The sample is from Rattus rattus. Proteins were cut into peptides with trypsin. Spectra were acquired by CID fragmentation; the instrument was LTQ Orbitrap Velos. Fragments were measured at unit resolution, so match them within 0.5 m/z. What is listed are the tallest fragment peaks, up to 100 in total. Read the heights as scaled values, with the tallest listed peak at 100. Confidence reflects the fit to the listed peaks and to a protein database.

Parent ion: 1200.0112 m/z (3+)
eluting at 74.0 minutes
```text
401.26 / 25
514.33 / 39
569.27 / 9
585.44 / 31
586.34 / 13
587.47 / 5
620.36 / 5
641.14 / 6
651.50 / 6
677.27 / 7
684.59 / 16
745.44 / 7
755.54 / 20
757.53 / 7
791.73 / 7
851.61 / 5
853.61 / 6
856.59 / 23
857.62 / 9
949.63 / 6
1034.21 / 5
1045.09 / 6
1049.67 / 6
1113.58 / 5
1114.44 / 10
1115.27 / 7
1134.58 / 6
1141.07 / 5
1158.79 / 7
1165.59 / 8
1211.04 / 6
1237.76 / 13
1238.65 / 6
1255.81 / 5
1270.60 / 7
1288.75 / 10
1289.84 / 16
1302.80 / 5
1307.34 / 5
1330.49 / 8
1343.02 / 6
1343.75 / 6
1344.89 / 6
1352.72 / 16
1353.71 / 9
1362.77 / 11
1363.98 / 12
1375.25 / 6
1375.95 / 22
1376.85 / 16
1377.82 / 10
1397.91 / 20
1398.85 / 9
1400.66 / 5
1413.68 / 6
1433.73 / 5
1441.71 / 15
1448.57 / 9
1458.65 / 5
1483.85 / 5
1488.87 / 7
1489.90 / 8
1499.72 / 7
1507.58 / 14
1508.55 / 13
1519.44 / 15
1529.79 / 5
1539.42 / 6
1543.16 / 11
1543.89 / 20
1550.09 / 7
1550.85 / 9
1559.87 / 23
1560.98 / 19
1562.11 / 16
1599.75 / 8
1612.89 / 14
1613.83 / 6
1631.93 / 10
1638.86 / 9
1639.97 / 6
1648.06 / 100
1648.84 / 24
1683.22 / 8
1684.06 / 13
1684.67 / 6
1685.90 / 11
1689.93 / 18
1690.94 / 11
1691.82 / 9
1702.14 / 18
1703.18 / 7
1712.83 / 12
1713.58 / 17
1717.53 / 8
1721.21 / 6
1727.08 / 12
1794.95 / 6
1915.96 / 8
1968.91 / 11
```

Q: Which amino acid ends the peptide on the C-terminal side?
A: Arginine (R).

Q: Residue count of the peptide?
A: Number of residues: 30.

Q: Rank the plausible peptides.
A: [Acetyl]-TDAAVSFAK[iTRAQ8plex]DFLAGGVAAAISK[iTRAQ8plex]TAVAPIER
Estimated confidence: 99%
Not ruled out: none in contention

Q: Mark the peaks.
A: 401.26 = b4+; 514.33 = y4+; 569.27 = b6-H2O+; 585.44 = y5+; 586.34 = y5+ isotope; 684.59 = y6+; 755.54 = y7+; 851.61 = y14++; 856.59 = y8+; 857.62 = y8+ isotope; 1237.76 = b9+; 1238.65 = b9+ isotope; 1288.75 = y9+; 1352.72 = b10+; 1353.71 = b10+ isotope; 1362.77 = b22-H2O++; 1375.95 = y10+; 1376.85 = y10+ isotope; 1488.87 = y11+; 1499.72 = b11+; 1507.58 = b25++; 1543.16 = b26++; 1550.09 = y25++; 1599.75 = y26++; 1612.89 = b12+; 1613.83 = b12+ isotope; 1648.06 = b28++; 1684.06 = b13+ or y14-H2O+; 1702.14 = y14+; 1703.18 = y14+ isotope; 1712.83 = b29++

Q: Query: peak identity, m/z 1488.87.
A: That's y11+ at m/z 1488.87, in other words the last 11 residues (ISKTAVAPIER), charge 1+.